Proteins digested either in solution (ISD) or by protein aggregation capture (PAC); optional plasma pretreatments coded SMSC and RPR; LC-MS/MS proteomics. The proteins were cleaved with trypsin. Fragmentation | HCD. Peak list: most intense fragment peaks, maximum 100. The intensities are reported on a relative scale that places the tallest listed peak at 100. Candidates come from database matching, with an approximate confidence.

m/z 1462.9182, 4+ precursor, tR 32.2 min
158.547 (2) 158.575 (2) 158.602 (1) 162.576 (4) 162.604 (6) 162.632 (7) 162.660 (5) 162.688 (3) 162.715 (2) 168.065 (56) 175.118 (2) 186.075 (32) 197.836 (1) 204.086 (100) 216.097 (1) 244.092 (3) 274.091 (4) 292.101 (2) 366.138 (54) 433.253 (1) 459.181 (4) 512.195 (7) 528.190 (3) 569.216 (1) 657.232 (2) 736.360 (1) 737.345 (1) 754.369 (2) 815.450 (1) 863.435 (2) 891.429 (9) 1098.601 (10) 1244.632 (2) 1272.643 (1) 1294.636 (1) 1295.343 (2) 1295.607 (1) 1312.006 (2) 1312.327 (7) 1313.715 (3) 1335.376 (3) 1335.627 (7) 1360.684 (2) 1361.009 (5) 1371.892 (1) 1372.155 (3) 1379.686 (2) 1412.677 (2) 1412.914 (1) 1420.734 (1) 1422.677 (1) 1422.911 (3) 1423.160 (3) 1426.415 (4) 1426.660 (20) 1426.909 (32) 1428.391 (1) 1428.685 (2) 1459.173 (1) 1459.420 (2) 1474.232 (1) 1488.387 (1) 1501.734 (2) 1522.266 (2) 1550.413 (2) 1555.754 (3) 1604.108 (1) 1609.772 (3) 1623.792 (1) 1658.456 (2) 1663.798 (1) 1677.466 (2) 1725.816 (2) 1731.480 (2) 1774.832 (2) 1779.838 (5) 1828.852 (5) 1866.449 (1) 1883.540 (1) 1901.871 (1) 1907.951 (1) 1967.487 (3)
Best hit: DQNTPVVHPPPTPGSC[+57.0215]GHGGVVNISKPSVVQLNWR with an N-glycan of about 2118 Da, composition not settled, probability 0.90
Precursor neutral mass: 5847.644 Da
Matched peaks:
| m/z | ion |
|---|---|
| 168.065 | ox HexNAc-2H2O |
| 175.118 | y1 |
| 186.075 | ox HexNAc-H2O |
| 204.086 | ox HexNAc |
| 216.097 | a2 |
| 244.092 | b2 |
| 366.138 | ox HexHexNAc |
| 433.253 | int. PVVH |
| 459.181 | b4 |
| 512.195 | ox HexHexNAcFuc |
| 528.190 | ox Hex2HexNAc |
| 736.360 | b7-H2O |
| 737.345 | b7-NH3 |
| 754.369 | b7 |
| 815.450 | y6 |
| 863.435 | a8 |
| 891.429 | b8 |
| 1098.601 | y9 |
| 1360.684 | Y1+Fuc³⁺ |
| 1361.009 | Y1+Fuc³⁺+i |
| 1379.686 | Y2³⁺ |
| 1420.734 | y27²⁺ |
| 1967.487 | Y1²⁺ |